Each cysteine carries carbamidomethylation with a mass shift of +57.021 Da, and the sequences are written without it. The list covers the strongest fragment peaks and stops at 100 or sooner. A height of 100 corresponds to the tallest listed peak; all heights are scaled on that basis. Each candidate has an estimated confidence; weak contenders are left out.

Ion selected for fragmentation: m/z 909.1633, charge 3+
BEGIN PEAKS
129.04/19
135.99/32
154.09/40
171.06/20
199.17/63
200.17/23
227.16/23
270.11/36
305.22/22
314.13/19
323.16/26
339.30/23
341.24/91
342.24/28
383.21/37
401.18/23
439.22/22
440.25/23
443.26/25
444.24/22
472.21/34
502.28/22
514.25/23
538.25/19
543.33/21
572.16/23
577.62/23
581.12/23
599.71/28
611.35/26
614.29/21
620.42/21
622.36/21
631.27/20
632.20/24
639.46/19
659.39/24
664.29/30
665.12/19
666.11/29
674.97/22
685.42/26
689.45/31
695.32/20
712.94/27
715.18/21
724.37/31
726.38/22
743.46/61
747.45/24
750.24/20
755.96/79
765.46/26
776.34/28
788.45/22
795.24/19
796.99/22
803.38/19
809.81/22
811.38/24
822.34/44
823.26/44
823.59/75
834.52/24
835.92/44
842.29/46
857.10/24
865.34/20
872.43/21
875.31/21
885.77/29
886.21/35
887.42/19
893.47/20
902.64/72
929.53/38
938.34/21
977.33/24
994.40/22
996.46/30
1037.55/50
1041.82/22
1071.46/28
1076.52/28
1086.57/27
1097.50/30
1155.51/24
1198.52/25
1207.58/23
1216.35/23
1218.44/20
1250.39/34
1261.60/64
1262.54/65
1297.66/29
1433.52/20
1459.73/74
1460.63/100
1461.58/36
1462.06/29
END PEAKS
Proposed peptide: LISSLAANLATPIKAPAVGN(deam)GAASSNTSK
Certainty: fair, 75%
Next best: LISSLAANLATPIKAPAVGNGAASSN(deam)TSK (speculative, 5%)
The site of the modification is ambiguous.
Observed mass: 2724.468 Da
Labelled peaks under the best match: {"y8": 765.46, "y9": 822.34, "y11": 994.40, "y14": 1261.60, "y14²⁺": 631.27, "y16": 1460.63, "y18²⁺": 835.92, "y23²⁺": 1071.46, "y27²⁺": 1250.39, "b2": 227.16, "b3": 314.13, "b4": 401.18, "b5": 514.25, "y1-H2O": 129.04, "y12-NH3": 1076.52, "b11-H2O": 1037.55, "b24-H2O²⁺": 1086.57, "a2": 199.17, "y8²⁺ or b4-H2O": 383.21, "y19²⁺ or b19-H2O²⁺": 886.21, "y16 iso1": 1461.58}

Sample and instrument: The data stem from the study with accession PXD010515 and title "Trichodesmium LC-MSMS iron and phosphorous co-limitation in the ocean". Source organism: Trichodesmium erythraeum IMS101. Experimental condition: strain: IMS101. Protease: trypsin. Acquisition was done on Orbitrap Fusion. Expect fragment mass errors of up to 0.5 m/z.